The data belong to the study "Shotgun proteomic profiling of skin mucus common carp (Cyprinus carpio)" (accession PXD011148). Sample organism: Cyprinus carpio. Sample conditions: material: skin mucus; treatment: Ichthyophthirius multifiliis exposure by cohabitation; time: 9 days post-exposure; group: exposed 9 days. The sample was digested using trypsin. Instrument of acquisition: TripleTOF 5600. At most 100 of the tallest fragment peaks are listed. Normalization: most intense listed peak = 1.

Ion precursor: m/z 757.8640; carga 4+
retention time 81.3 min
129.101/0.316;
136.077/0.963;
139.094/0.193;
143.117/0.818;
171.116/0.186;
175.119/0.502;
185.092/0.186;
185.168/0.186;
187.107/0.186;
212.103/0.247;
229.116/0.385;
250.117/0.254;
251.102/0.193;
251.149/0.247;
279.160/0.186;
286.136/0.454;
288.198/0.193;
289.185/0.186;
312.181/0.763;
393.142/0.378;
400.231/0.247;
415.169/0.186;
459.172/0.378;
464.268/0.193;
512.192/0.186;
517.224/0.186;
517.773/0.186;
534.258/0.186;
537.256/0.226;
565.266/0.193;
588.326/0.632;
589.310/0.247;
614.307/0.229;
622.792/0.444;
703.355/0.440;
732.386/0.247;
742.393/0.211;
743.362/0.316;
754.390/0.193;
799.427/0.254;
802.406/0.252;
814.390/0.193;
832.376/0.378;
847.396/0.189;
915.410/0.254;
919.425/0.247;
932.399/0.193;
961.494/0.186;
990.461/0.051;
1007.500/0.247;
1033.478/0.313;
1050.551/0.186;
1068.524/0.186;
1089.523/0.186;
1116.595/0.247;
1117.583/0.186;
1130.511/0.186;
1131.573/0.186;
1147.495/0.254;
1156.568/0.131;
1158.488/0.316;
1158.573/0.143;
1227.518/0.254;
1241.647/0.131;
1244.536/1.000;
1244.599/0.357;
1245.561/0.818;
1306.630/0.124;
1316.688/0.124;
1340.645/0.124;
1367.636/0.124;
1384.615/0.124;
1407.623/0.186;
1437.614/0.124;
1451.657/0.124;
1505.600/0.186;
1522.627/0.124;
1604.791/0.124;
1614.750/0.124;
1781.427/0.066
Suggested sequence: GLDVEDIKFVINYDYPNNSEDYIHR 99%
Precursor error: +0.6 ppm; Backbone bonds with an ion: 13 of 24; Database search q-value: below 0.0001; Source protein: RNA helicase (LOC109054318, A0A8C1XWJ7); Taxon: Cyprinus carpio; Precursor neutral mass: 3027.427 Da; Order not shown by the fragments: G1-L2, V4-V10, I11-Y13, S19-E20, Y22-I23
Annotated peaks: y1 175.119; y2 312.181; y4 588.326; y5 703.355; y7 919.425; y8 1033.478; y9 1147.495; y10(2+) 622.792; y11 1407.623; y12 1522.627; b2 171.116; b3 286.136; b10 1116.595; y6-H2O 814.390; y9-H2O(2+) 565.266; y10-NH3 1227.518; y12-NH3 1505.600; b14-NH3 1604.791; b14-H2O(2+) 802.406; a2 143.117; int(NYD) 393.142; int(DVED) 459.172; imm Y 136.077